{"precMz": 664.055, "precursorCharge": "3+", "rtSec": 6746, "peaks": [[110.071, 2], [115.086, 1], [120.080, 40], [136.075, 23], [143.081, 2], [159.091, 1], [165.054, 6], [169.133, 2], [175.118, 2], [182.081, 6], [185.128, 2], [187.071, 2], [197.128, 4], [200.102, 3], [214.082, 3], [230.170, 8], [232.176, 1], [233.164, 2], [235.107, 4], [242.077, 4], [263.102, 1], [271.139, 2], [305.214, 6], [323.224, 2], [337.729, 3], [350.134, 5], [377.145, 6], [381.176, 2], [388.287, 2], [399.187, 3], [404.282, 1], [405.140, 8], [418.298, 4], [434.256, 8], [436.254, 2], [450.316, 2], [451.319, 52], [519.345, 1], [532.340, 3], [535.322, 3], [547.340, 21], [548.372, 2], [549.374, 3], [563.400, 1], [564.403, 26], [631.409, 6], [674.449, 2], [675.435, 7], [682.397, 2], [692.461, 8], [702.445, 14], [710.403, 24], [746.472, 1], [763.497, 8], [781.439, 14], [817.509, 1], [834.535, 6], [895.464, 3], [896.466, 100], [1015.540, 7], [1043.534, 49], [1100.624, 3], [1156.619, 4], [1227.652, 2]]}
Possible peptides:
  [+304.2071]-ELYADFIAAQIK[+304.2071] (0.99)
Mods: a TMTpro tag on the N-terminus and a TMTpro tag on K12
Molecular formula: C81[13C]14H150N16[15N]4O25
Cleavages seen: 11 of 11
From protein: Transformation/transcription domain-associated protein (Trrap, A0A1D5RLL4)
Location: 275-286
Observed mass: 1989.143 Da
Order not shown by the fragments: none
Annotation: 451.32 y1, 564.40 y2, 692.46 y3, 763.50 y4, 834.54 y5, 434.26 b1, 547.34 b2, 710.40 b3, 781.44 b4, 896.47 b5, 1043.53 b6, 1156.62 b7, 1227.65 b8, 674.45 y3-H2O, 675.44 y3-NH3, 746.47 y4-NH3, 817.51 y5-NH3, 519.35 a2, 1015.54 a6, 115.09 int AA-CO, 143.08 int AA, 185.13 int IA, 187.07 int AD, 200.10 int AQ, 235.11 int YA, 263.10 int DF, 271.14 int AAQ, 350.13 int YAD, 120.08 imm. F, 136.08 imm. Y, 305.21 intact tag

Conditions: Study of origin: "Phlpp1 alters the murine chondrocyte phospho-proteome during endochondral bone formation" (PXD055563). The analysed material came from Mus musculus. Conditions of this sample: material: chondrocytes; extract: total protein (unenriched); fraction: 10. Cleaved with trypsin. Tandem mass spectra were obtained on Orbitrap Fusion Lumos.